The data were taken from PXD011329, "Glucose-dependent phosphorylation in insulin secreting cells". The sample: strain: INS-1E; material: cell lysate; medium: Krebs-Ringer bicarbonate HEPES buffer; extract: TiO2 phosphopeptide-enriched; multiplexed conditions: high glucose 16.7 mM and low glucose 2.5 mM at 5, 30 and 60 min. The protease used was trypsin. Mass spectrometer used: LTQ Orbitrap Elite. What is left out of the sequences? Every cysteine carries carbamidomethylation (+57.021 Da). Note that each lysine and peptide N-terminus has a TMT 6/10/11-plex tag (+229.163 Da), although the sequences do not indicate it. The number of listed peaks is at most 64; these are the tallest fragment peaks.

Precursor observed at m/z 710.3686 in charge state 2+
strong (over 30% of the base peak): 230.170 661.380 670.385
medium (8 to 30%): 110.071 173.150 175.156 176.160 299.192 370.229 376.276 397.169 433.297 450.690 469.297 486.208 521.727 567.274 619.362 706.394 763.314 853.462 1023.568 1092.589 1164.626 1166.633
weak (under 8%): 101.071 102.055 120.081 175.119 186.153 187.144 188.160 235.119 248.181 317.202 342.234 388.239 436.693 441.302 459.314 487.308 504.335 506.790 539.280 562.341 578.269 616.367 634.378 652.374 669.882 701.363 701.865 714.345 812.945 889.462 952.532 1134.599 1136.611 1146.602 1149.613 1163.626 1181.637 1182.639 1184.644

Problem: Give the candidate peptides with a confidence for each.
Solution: S[Phospho]AVFSGEGK, probability 99%

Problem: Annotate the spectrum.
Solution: imm E (102.06) | imm F (120.08) | whole tag (230.17) | b2-H3PO4 (370.23) | y1 (376.28) | b1 (397.17) | y2 (433.30) | b3-H3PO4 (469.30) | a3 (539.28) | y3 (562.34) | b3 (567.27) | b4-H3PO4 (616.37) | y4 (619.36) | precursor-H3PO4(2+) (661.38) | precursor-H2O(2+) (701.36) | precursor-H2O(2+)+i (701.87) | y5 (706.39) | b4 (714.35) | y6 (853.46) | b7-H3PO4 (889.46) | y7 (952.53) | y8 (1023.57)

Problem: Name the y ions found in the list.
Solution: y1, y2, y3, y4, y5, y6, y7 and y8.